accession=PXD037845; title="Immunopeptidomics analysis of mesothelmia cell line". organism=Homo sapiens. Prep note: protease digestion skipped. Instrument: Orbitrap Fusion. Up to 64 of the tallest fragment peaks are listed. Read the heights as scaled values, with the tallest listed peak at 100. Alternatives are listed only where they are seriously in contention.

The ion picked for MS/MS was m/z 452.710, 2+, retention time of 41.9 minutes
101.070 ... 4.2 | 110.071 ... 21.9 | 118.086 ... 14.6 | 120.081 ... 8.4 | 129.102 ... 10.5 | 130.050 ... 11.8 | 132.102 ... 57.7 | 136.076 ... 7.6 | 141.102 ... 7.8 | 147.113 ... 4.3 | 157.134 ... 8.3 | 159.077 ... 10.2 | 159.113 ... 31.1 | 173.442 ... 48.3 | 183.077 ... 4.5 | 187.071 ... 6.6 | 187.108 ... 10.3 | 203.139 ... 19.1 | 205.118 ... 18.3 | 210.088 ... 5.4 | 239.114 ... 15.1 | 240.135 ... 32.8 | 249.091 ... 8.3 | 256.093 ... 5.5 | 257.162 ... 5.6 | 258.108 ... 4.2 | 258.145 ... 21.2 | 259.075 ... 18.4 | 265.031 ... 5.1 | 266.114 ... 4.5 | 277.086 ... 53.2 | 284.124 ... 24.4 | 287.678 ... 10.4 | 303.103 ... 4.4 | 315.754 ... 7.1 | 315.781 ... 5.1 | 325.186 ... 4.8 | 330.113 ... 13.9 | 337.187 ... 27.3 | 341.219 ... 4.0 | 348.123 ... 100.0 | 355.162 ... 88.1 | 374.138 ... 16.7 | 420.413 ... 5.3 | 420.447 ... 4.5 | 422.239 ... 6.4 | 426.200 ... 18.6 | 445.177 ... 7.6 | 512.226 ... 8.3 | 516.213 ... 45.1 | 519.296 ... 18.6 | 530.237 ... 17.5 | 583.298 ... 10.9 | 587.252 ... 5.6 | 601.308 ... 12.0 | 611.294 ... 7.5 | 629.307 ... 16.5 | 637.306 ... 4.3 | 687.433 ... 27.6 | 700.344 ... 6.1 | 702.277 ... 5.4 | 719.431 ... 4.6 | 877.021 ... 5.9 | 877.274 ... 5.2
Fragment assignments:
132.102 y_1 +I
203.139 y_2 +A
277.086 b_2 +M[Oxidation]E
348.123 b_3 +A
445.177 b_4 +P
516.213 b_5 +A
587.252 b_6 +A
702.277 b_7 +D
259.075 b_2-H2O
284.124 b_3-CH4SO
330.113 b_3-H2O
249.091 a_2
240.135 int. APA
258.108 int. AAD
355.162 int. PAAD
426.200 int. PAADA
ID: M[Oxidation]EAPAADAI
How sure: 99%
Formula: C37H61N9O15S
Matched intensity: 49%
Cleavages seen: 7 of 8
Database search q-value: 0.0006
Protein: Induced myeloid leukemia cell differentiation protein Mcl-1 (MCL1, Q07820)
Position in protein: 111-119
Order not fixed by the main ion series: M1-E2